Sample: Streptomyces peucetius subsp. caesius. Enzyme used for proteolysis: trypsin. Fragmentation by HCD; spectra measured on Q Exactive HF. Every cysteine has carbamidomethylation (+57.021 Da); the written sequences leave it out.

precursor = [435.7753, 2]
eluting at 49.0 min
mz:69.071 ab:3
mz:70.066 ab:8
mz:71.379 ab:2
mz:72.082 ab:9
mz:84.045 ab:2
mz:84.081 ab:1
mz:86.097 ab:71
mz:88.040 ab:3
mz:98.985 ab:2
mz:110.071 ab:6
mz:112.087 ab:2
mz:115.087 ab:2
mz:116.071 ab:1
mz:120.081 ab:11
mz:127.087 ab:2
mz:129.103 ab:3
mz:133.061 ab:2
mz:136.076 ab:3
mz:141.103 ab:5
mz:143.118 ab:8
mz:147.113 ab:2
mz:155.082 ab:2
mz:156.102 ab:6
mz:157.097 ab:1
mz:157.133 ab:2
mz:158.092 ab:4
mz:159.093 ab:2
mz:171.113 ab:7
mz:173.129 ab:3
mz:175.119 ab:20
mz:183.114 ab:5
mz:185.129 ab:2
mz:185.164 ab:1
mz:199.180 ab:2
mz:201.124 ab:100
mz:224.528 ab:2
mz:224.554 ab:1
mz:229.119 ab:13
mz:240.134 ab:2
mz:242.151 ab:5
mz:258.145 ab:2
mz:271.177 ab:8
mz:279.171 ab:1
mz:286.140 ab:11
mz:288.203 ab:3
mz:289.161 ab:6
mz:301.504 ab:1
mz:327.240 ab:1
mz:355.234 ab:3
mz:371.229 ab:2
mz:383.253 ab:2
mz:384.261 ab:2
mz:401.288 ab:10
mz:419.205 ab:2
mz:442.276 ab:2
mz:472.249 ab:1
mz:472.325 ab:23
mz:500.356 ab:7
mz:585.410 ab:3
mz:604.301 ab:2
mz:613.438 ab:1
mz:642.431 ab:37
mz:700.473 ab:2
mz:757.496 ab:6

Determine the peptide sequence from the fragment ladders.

Neutral mass 869.536 Da (precursor m/z 435.7753, 2+).

Here is the y series, read from the C-terminus and starting from water plus a proton (19.018):
y1 175.119: +156.101 = R
y2 288.203: +113.084 = L/I
y3 401.288: +113.085 = L/I
y4 472.325: +71.037 = A
y5 585.410: +113.085 = L/I
y6 642.431: +57.021 = G
What remains between the final y ion and the whole peptide (MH+)? 228.11 = tentatively D + L/I, or E + V, or M + P, order unknown

In the b series, reading runs from the N-terminus and begins at a proton (1.007):
b2 229.119: +228.112 = tentatively D + L/I, or E + V, or M + P, order unknown
b3 286.140: +57.021 = G

Partial sequence: <228.112>GLALLR. L is written for L/I.

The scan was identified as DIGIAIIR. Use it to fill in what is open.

228.112 = DI (calculated 228.111)
Whole peptide: calculated 869.533 Da, measured 869.536.

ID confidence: 99%
Fragment ions: imm(L/I) (86.097) | a1 (88.040) | imm(R-NH3) (112.087) | int IA-CO (157.133) | y1-NH3 (158.092) | y1 (175.119) | int IA (185.129) | a2 (201.124) | b2 (229.119) | int GIA (242.151) | a3 (258.145) | y2-NH3 (271.177) | b3 (286.140) | y2 (288.203) | int IGIA (355.234) | y3-NH3 (384.261) | y3 (401.288) | y4 (472.325) | y5 (585.410) | y6 (642.431)
Further peaks fit a co-eluting peptide: IGSLVLLR (2+, m/z 435.79): b2 (171.113) | b4 (371.229) | y4 (500.356) | y5 (613.438) | y6 (700.473) | y7 (757.496)